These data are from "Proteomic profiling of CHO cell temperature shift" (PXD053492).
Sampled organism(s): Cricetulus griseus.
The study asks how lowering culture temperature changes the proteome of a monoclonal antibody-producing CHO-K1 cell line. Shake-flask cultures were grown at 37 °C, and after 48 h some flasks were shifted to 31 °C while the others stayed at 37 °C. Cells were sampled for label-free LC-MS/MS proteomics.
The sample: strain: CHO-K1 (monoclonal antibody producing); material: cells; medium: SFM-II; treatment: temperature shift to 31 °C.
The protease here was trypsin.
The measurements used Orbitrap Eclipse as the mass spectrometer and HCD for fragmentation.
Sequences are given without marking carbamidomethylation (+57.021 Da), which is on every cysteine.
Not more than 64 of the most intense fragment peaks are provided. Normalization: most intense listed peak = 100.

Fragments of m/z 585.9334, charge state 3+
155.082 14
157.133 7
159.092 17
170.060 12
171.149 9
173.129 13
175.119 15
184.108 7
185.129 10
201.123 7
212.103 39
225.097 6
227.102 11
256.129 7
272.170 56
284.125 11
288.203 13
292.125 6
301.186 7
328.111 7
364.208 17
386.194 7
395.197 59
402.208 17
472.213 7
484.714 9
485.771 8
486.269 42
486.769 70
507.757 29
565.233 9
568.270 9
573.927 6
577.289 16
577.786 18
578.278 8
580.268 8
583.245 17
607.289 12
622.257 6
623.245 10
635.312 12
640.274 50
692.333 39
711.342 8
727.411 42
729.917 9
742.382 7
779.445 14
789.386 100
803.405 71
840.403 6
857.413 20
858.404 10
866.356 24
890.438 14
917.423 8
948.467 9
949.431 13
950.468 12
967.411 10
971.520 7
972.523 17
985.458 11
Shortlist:
1. HSETQGPETPGSEFPR: very high, 99%
Modified residues: none
Elemental formula: C74H110N22O28
Cleavages seen: 9 of 15
Source protein: Ubiquinone biosynthesis protein (Coq9, A0A8C2M0P7)
Residues the ladder does not order: H1-S2, E3-Q5, P7-E8, S12-F14
Marked peaks:
155.082 14 int. GP
157.133 7 ?
159.092 17 ?
170.060 12 ?
171.149 9 ?
173.129 13 ?
175.119 15 y1+
184.108 7 ?
185.129 10 ?
201.123 7 ?
212.103 39 ?
225.097 6 b2+
227.102 11 int. PE
256.129 7 int. TPG
272.170 56 y2+
284.125 11 int. GPE
288.203 13 ?
292.125 6 b5++
301.186 7 ?
328.111 7 ?
364.208 17 ?
386.194 7 y7-H2O++
395.197 59 y7++
402.208 17 y3-NH3+
472.213 7 ?
484.714 9 ?
485.771 8 ?
486.269 42 ?
486.769 70 ?
507.757 29 ?
565.233 9 b5-H2O+
568.270 9 ?
573.927 6 ?
577.289 16 ?
577.786 18 ?
578.278 8 y11-H2O++
580.268 8 ?
583.245 17 b5+
607.289 12 ?
622.257 6 b6-H2O+
623.245 10 b6-NH3+
635.312 12 y5+
640.274 50 b6+
692.333 39 y6+
711.342 8 ?
727.411 42 ?
729.917 9 ?
742.382 7 ?
779.445 14 ?
789.386 100 y7+
803.405 71 ?
840.403 6 ?
857.413 20 ?
858.404 10 ?
866.356 24 b8+
890.438 14 y8+
917.423 8 ?
948.467 9 ?
949.431 13 ?
950.468 12 ?
967.411 10 b9+
971.520 7 ?
972.523 17 ?
985.458 11 ?